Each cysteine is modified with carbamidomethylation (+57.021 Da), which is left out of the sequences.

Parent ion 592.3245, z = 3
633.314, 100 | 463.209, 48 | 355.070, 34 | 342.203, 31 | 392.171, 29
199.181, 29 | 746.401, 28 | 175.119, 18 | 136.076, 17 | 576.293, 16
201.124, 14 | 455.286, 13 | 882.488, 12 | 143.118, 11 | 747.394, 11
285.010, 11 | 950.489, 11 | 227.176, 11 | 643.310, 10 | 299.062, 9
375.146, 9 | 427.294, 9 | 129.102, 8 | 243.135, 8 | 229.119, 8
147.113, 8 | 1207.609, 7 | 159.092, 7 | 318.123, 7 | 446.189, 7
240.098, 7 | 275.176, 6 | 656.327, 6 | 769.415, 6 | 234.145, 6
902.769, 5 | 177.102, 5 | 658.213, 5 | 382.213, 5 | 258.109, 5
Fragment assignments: 175.119 = y1+ | 392.171 = y3+ | 463.209 = y4+ | 576.293 = y5+ | 633.314 = y6+ | 746.401 = y7+ | 950.489 = y9+ | 227.176 = b2+ | 342.203 = b3+ | 455.286 = b4+ | 882.488 = b8+ | 318.123 = y2-NH3+ | 375.146 = y3-NH3+ | 199.181 = a2+ | 427.294 = a4+ | 201.124 = internal ID-CO | 229.119 = internal ID | 240.098 = internal EQ-H2O | 243.135 = internal IE | 258.109 = internal EQ
Likeliest peptide: LIDIIEQGFIGLAGCR
P(correct): 99%
Mods: only the fixed ones | Calculated mass: 1773.9447 Da | Precursor error: +3.9 ppm | Matched intensity: 69% | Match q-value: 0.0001

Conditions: The sample was digested using trypsin. Frag. method: HCD.